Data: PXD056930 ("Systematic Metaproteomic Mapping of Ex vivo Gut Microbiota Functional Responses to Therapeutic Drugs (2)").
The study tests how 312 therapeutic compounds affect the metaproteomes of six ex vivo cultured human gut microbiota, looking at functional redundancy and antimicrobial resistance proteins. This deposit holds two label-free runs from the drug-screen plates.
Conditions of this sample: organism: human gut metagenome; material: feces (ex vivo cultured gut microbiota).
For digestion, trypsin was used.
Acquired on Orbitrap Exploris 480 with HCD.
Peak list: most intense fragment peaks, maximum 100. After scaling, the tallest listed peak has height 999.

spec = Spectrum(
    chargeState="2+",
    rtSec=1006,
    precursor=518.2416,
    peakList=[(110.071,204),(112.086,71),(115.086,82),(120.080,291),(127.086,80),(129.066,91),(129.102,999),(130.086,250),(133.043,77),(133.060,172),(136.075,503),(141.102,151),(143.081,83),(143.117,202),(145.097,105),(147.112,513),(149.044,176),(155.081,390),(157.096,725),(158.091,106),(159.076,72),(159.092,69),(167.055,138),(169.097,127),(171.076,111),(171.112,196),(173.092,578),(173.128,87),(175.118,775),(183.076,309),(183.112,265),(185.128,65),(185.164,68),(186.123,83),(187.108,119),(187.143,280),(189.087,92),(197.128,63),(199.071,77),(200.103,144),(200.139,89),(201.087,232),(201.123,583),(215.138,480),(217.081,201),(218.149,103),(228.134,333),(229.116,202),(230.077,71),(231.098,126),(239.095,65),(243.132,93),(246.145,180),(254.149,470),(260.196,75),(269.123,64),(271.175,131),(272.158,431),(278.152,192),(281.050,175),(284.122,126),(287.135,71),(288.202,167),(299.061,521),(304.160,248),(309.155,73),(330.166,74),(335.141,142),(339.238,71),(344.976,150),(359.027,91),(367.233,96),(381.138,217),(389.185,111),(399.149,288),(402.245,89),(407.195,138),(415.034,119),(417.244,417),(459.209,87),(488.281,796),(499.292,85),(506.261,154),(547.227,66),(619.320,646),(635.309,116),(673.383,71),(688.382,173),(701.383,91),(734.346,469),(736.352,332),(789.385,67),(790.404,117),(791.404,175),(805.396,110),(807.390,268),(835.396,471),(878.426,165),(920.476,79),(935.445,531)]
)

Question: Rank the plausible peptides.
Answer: EATDMAIER 99%

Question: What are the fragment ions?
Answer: y4 = 488.281, y1 = 175.118, y5 = 619.320, a2 = 173.092, y7 = 835.396, y6 = 734.346, y3 = 417.244, b2-H2O = 183.076, b4-H2O = 399.149, y2 = 304.160, b2 = 201.087, b3-H2O = 284.122, y1-NH3 = 158.091, y2-NH3 = 287.135, imm R-NH3 = 112.086
Further peaks fit a co-eluting peptide: VGAATEVEMK, charge 2, m/z 517.76; its peaks: y1 = 147.112, b2 = 157.096, b3 = 228.134, y2 = 278.152, y3 = 407.195, y4 = 506.261, y5 = 635.309, y6 = 736.352, y7 = 807.390, y8 = 878.426, y9 = 935.445